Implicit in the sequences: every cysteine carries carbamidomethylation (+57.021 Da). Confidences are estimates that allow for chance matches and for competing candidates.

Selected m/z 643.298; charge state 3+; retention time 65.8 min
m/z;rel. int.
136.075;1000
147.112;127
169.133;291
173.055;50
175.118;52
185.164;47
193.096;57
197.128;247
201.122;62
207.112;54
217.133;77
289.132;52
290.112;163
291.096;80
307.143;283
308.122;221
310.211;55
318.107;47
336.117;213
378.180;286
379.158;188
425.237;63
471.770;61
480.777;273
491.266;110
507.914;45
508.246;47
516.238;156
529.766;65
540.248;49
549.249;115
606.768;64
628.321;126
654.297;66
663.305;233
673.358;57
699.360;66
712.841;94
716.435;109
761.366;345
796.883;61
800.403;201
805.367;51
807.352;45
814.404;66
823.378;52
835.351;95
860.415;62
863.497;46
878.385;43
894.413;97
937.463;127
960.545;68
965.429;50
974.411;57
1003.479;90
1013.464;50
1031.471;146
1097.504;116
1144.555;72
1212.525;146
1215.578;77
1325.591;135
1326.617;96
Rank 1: N(deam)GYAPVLDCHTAHIACK
How sure: near certain
Elemental formula: C82H126N24O26S2; Intensity explained: 66%; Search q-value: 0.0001; Observed mass: 1926.872 Da
Fragment matches: 147.112 (y1), 307.143 (y2), 378.180 (y3), 491.266 (y4), 628.321 (y5), 699.360 (y6), 800.403 (y7), 937.463 (y8), 1097.504 (y9), 549.249 (y9++), 1212.525 (y10), 606.768 (y10++), 1325.591 (y11), 663.305 (y11++), 712.841 (y12++), 761.366 (y13++), 796.883 (y14++), 173.055 (b2), 336.117 (b3), 289.132 (y2-H2O), 290.112 (y2-NH3), 540.248 (y9-H2O++), 654.297 (y11-H2O++), 318.107 (b3-H2O), 308.122 (a3), 169.133 (int. PV-CO), 197.128 (int. PV), 310.211 (int. PVL), 425.237 (int. PVLD), 136.075 (imm(Y))

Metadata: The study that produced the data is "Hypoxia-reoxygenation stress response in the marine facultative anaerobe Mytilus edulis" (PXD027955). Source organism: Mytilus edulis. The sample: material: digestive gland mitochondria; extract: phosphoprotein enrichment; treatment: normoxic control. Peptides were generated by digestion with trypsin. Which instrument? Q Exactive.